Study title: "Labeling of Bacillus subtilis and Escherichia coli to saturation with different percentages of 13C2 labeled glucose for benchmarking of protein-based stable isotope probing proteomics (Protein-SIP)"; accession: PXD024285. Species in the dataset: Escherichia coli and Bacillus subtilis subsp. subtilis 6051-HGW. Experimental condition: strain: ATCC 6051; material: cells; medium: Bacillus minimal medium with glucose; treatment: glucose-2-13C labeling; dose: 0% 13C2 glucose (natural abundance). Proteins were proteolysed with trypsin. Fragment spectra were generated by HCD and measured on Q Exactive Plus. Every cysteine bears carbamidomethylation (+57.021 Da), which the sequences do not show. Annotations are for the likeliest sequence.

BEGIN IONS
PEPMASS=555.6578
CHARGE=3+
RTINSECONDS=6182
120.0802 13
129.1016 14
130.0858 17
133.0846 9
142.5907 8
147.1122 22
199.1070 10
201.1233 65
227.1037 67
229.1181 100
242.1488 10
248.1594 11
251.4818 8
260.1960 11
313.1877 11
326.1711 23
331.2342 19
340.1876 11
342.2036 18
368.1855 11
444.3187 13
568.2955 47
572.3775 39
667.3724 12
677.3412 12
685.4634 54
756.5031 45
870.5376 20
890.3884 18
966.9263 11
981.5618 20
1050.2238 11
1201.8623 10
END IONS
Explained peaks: y1 at 147.1122; y2 at 260.1960; y3 at 331.2342; y4 at 444.3187; y5 at 572.3775; y6 at 685.4634; y7 at 756.5031; y8 at 870.5376; b2 at 229.1181; b3 at 342.2036; b5 at 568.2955; b6 at 667.3724; y1-H2O at 129.1016; y1-NH3 at 130.0858; y9-NH3 at 981.5618; a2 at 201.1233; PE-CO internal at 199.1070; PE internal at 227.1037; IQ internal at 242.1488; AIQ internal at 313.1877; PEV internal at 326.1711; ELP internal at 340.1876
Proposed sequence: VELPEVQNAIQIALK, probability 99%
Precursor mass error: +0.4 ppm
Explained intensity: 84%
Bonds covered: 12 of 14
Order not fixed by the main ion series: V1-E2, P4-E5